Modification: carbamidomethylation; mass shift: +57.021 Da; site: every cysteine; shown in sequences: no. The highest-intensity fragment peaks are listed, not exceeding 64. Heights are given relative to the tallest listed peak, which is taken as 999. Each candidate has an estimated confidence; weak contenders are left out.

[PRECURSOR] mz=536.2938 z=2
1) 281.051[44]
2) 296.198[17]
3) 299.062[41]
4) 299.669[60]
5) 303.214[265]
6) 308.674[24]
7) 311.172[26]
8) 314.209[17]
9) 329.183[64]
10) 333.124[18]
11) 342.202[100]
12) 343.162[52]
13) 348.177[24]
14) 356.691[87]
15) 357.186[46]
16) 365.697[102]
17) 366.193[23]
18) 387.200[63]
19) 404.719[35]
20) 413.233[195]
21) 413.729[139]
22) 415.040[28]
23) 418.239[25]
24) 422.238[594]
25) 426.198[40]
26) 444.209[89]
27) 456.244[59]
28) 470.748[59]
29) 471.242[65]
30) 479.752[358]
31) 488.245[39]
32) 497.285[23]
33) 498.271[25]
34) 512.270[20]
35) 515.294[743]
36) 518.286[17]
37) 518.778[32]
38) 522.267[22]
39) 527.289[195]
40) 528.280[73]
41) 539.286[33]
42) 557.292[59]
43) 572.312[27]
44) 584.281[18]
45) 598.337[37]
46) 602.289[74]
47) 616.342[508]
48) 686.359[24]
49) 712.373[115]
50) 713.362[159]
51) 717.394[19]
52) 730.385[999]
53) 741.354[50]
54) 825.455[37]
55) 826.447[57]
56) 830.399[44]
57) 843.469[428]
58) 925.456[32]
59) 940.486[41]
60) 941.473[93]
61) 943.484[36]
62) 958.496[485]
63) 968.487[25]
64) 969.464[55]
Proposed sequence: IDINTPDRK, probability 99%
Chemical formula: C45H78N14O16; Monoisotopic mass: 1070.5720 Da; Peptide ends: one end was not made by the enzyme; Stretches of unproven order: R8-K9
Interpreted peaks:
| m/z | ion |
|---|---|
| 303.21 | y2 |
| 418.24 | y3 |
| 515.29 | y4 |
| 616.34 | y5 |
| 308.67 | y5^2 |
| 730.39 | y6 |
| 365.70 | y6^2 |
| 843.47 | y7 |
| 422.24 | y7^2 |
| 958.50 | y8 |
| 479.75 | y8^2 |
| 342.20 | b3 |
| 456.24 | b4 |
| 557.29 | b5 |
| 497.29 | y4-18 |
| 498.27 | y4-17 |
| 598.34 | y5-18 |
| 299.67 | y5-18^2 |
| 712.37 | y6-18 |
| 713.36 | y6-17 |
| 356.69 | y6-18^2 |
| 357.19 | y6-17^2 |
| 825.46 | y7-18 |
| 826.45 | y7-17 |
| 413.23 | y7-18^2 |
| 413.73 | y7-17^2 |
| 940.49 | y8-18 |
| 941.47 | y8-17 |
| 470.75 | y8-18^2 |
| 471.24 | y8-17^2 |
| 539.29 | b5-18 |
| 314.21 | a3 |
| 527.29 | precursor-18^2 |
| 311.17 | internal INT-18 |
| 329.18 | internal INT |
| 343.16 | internal DIN |
| 444.21 | internal DINT |

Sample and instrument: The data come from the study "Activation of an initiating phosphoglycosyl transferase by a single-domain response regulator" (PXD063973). Taxonomy: Myxococcus xanthus DK 1622. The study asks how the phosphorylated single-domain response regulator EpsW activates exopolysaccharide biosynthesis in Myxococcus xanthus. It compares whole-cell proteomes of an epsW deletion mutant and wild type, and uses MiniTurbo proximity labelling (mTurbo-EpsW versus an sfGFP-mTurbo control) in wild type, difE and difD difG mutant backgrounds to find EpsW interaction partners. Experimental condition: strain: DK1622 background; material: cells. The protease used was trypsin. The instrument was Orbitrap Exploris 480, and the fragmentation method was HCD.